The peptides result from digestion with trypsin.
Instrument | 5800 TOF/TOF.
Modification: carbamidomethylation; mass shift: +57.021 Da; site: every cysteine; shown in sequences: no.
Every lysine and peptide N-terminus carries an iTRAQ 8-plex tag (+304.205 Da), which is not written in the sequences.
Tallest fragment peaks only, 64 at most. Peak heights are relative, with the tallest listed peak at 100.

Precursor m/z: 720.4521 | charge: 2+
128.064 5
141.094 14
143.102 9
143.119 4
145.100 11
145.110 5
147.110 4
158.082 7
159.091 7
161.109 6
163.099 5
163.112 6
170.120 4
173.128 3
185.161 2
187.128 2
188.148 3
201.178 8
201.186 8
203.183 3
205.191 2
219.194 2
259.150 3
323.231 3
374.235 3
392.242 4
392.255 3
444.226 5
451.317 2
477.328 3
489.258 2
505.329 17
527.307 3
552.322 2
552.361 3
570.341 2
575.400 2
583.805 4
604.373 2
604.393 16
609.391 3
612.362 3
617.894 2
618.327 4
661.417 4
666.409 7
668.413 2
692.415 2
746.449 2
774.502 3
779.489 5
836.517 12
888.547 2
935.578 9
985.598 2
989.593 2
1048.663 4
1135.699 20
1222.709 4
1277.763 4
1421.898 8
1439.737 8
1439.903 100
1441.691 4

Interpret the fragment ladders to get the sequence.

The neutral mass of the precursor (m/z 720.4521, 2+) is 1438.890 Da.

Beginning at water plus a proton (19.018), read the y ions from the C-terminus:
y1 451.317: +432.299 = K(+304.21)
y2 552.361: +101.044 = T
y3 609.391: +57.030 = G
y4 666.409: +57.018 = G
y5 779.489: +113.080 = L/I
y6 836.517: +57.028 = G
y7 935.578: +99.061 = V
y8 1048.663: +113.085 = L/I
Gap from the last y ion to MH+: 391.23 = S with the terminal +304.21

b series | from N-terminus | start H+ (1.007):
b1 392.242: +391.235 = S with the terminal +304.21
b2 505.329: +113.087 = L/I
b3 604.393: +99.064 = V
b4 661.417: +57.024 = G
b5 774.502: +113.085 = L/I
b(n) 888.547: +114.045 = possibly N, or G + G
b(n) 989.593: +101.046 = T
MH+ minus water minus the last b ion: 432.29 = K(+304.21)

Sequence matched: SLVGLGGTK (theoretical mass 1438.897 Da). Note that the steps do not separate L from I.

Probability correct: 99%
Peak assignments:
1439.903	prec
505.329	b2
604.393	b3
836.517	y6
935.578	y7
666.409	y4
779.489	y5
392.242	b1
661.417	b4
1048.663	y8
477.328	a2
552.361	y2
774.502	b5
609.391	y3
451.317	y1
989.593	b8
888.547	b7